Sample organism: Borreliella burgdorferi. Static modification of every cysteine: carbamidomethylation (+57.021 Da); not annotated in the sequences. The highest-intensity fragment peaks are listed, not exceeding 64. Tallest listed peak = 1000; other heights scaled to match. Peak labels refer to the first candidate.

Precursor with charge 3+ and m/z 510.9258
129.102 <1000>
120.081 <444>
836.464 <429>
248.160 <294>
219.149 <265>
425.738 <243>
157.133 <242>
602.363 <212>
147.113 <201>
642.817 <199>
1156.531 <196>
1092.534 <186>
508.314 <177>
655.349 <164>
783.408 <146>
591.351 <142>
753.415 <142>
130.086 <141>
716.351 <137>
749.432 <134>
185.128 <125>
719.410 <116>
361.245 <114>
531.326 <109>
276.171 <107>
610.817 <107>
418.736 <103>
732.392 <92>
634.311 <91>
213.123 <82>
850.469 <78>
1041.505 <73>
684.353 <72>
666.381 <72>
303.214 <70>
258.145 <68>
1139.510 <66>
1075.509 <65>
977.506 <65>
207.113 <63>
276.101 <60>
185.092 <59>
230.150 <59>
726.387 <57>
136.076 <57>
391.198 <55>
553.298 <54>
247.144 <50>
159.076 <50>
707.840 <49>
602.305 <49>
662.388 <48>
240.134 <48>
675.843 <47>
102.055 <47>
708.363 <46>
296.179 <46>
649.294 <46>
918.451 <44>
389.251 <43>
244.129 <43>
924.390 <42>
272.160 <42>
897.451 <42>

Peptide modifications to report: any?
Yes, specifically oxidation on M10.

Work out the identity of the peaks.
147.11: y1 +K | 248.16: y2 +T | 361.25: y3 +L | 508.31: y4 +F | 655.35: y5 +M(ox) | 726.39: y6 +A | 783.41: y7 +G | 897.45: y8 +N | 1041.51: y10 +GS | 1156.53: y11 +D | 642.82: y12^2 +K | 716.35: y13^2 +F | 247.14: b2 +VF | 129.10: y1-H2O | 130.09: y1-NH3 | 230.15: y2-H2O | 591.35: y5-CH4SO | 662.39: y6-CH4SO | 719.41: y7-CH4SO | 977.51: y10-CH4SO | 1092.53: y11-CH4SO | 1139.51: y11-NH3 | 610.82: y12-CH4SO^2 | 684.35: y13-CH4SO^2 | 707.84: y13-NH3^2 | 219.15: a2 | 276.10: internal-GAM(ox) | 391.20: internal-FKD | 120.08: immonium F

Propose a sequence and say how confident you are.
VFKDGSNGAM(ox)FLTK, probability 0.99

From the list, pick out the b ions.
b2.